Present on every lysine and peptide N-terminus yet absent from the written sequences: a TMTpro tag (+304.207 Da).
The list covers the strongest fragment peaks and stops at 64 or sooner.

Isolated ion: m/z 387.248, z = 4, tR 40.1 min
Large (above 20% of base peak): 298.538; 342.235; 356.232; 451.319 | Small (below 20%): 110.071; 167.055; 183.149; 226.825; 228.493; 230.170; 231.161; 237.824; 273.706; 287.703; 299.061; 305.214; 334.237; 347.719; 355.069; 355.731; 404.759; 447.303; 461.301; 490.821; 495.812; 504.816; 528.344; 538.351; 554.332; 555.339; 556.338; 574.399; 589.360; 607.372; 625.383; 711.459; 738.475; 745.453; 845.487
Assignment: RLHPLSSK
Match probability: 0.99
Other candidates: -
Modifications: only the fixed ones
Elemental formula: C57[13C]14H122N16[15N]4O17
Theoretical neutral mass: 1544.9648 Da
Stretches of unproven order: none
Assigned peaks: 356.23 b3(2+), 451.32 y1, 625.38 y3, 404.76 b4(2+), 538.35 y2, 461.30 b5(2+), 495.81 b6-H2O(2+), 305.21 intact tag, 110.07 imm(H), 347.72 b3-NH3(2+), 237.82 b3(3+), 287.70 b2(2+), 607.37 y3-H2O, 504.82 b6(2+), 231.16 b1(2+), 574.40 b2, 711.46 b3

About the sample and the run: Peptides were produced with trypsin as the protease. Recorded on Orbitrap Fusion Lumos.